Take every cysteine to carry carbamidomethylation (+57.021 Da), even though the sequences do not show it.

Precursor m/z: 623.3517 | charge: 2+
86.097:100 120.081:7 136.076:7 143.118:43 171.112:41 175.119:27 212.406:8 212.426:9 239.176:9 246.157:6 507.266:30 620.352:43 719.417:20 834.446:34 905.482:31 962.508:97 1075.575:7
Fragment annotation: 86.097 = immonium L/I, 120.081 = immonium F, 143.118 = a2, 171.112 = b2, 175.119 = y1, 507.266 = y4, 620.352 = y5, 719.417 = y6, 834.446 = y7, 905.482 = y8, 962.508 = y9
Proposed peptide: GLLGADVIGFQR
Match confidence: 99%
Modified residues: none
Formula: C56H92N16O16
Calculated mass: 1244.6877 Da
Error: +0.9 ppm
Explained intensity: 91%
Bonds covered: 8 of 11
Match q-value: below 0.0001

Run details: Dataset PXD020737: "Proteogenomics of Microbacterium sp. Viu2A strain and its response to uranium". The sample was prepared from Microbacterium sp. Sample conditions: strain: Viu2A. Protease used: trypsin. Instrument for these spectra: Q Exactive HF.